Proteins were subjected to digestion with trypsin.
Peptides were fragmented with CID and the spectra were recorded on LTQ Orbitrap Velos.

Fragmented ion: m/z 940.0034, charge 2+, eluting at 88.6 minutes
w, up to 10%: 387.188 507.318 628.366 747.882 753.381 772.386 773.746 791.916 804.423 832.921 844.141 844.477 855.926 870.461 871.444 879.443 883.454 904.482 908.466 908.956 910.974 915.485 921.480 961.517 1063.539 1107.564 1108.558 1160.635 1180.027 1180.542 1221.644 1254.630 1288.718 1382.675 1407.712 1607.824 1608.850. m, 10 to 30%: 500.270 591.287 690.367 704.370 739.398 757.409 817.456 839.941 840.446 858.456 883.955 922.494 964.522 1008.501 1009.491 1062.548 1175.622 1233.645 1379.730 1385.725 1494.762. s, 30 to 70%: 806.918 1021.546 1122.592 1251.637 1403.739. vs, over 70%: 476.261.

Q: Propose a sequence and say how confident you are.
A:
1) ISALDKETGFILDGFPR, 99%

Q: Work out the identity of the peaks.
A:
internal SALD	387.188
y4	476.261
b5	500.270
y5	591.287
b6	628.366
y12++	690.367
y6	704.370
b7-H2O	739.398
y13++	747.882
b7	757.409
b15++	804.423
y7	817.456
y15++	839.941
b8-H2O	840.446
b8	858.456
y16++	883.454
y16++ isotope	883.955
b9	915.485
y8	964.522
y9	1021.546
b10	1062.548
y10	1122.592
b11	1175.622
y11	1251.637
b12	1288.718
y12	1379.730
b13-H2O	1385.725
b13	1403.739
y13	1494.762
b15	1607.824

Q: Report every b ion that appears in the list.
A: b5, b6, b7, b8, b9, b10, b11, b12, b13 and b15.